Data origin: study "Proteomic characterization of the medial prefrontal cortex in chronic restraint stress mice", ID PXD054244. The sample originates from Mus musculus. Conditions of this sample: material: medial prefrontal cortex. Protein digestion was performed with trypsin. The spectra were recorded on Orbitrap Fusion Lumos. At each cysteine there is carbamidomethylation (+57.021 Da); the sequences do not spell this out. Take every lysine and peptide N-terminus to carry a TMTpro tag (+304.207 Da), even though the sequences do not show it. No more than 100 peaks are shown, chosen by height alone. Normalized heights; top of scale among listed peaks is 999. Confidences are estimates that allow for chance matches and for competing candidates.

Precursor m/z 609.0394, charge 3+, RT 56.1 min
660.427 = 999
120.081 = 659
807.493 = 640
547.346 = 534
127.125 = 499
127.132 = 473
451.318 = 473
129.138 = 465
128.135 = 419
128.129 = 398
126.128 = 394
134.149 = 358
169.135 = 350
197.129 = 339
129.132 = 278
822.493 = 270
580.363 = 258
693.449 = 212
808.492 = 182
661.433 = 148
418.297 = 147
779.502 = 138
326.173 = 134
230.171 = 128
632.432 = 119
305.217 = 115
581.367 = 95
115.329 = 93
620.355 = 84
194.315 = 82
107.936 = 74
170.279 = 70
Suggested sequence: LELFPVELEK
ID confidence: 0.99
Not ruled out: none close
Mods: only the fixed ones
Monoisotopic mass: 1824.0894 Da
Error: +3.8 ppm
Matched intensity: 94%
Neutral mass: 1824.096 Da
Order not shown by the fragments: P5-V6
Labelled peaks: 120.08 imm. F, 126.13 tag reporter, 127.13 tag reporter, 127.13 tag reporter, 128.13 tag reporter, 128.14 tag reporter, 129.13 tag reporter, 129.14 tag reporter, 134.15 tag reporter, 169.14 int. PV-28, 197.13 int. PV, 305.22 tag ion, 326.17 int. PVE, 418.30 b1, 451.32 y1, 547.35 b2, 580.36 y2, 581.37 y2 iso1, 632.43 a3, 660.43 b3, 661.43 b3 iso1, 693.45 y3, 779.50 a4, 807.49 b4, 808.49 b4 iso1, 822.49 y4